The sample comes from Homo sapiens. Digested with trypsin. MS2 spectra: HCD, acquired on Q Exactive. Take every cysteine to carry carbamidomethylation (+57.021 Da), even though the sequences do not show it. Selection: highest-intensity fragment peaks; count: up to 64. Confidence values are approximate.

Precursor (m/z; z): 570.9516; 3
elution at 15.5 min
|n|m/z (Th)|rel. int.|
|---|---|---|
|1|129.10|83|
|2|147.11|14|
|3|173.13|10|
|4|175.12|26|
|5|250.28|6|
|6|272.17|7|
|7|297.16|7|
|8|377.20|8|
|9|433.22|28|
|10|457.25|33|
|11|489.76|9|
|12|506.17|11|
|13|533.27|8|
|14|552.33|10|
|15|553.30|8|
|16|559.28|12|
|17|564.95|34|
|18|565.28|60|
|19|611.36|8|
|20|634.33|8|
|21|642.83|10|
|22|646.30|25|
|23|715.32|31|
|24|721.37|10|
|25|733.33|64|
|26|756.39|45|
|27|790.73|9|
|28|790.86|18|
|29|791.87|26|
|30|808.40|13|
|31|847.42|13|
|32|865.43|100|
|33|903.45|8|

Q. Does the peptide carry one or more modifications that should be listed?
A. No.

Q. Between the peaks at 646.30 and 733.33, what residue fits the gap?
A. Measured gap 87.03 versus residue mass 87.03: a match to serine (S).

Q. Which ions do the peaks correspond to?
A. y1+ (147.11), y3+ (377.20), y5+ (634.33), y6+ (721.37), y7+ (808.40), y8+ (865.43), y8++ (433.22), y9++ (489.76), y10++ (533.27), y15++ (791.87), b6+ (646.30), b7+ (733.33), b9+ (903.45), y1-H2O+ (129.10), y8-H2O+ (847.42), b7-H2O+ (715.32), parent-H2O+++ (564.95), parent-NH3+++ (565.28)

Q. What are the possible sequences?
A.
1. KAESTESIGSSEKTEK (prob. 99%)

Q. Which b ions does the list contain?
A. b6, b7 and b9.